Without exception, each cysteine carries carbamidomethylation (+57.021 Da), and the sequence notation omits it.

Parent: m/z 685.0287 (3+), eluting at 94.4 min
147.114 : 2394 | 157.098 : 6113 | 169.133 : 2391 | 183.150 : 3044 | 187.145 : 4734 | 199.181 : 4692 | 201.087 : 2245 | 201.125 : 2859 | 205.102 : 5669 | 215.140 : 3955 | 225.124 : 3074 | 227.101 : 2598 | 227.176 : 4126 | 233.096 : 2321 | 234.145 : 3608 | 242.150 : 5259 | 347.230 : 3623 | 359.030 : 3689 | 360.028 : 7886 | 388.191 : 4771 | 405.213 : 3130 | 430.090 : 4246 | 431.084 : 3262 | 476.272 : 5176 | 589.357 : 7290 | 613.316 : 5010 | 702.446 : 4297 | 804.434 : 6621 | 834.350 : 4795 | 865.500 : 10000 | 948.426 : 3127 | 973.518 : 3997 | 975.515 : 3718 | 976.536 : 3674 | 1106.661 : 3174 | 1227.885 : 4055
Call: TMAEQCIIIQYLLELSK
Confidence: 99%
Precursor mass error: +0.4 ppm
Intensity explained: 38%
Cleavages seen: 10 of 16
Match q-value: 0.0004
Order not fixed by the main ion series: T1-M2, A3-I7, I9-Q10
Annotated peaks: 147.114 [y1], 205.102 [a2], 233.096 [b2], 234.145 [y2], 347.230 [y3], 405.213 [internal IQY], 476.272 [y4], 589.357 [y5], 702.446 [y6], 834.350 [b7], 865.500 [y7], 976.536 [y8-17], 1106.661 [y9]

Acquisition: Proteins were cut into peptides with trypsin. The peptide ions were fragmented by HCD.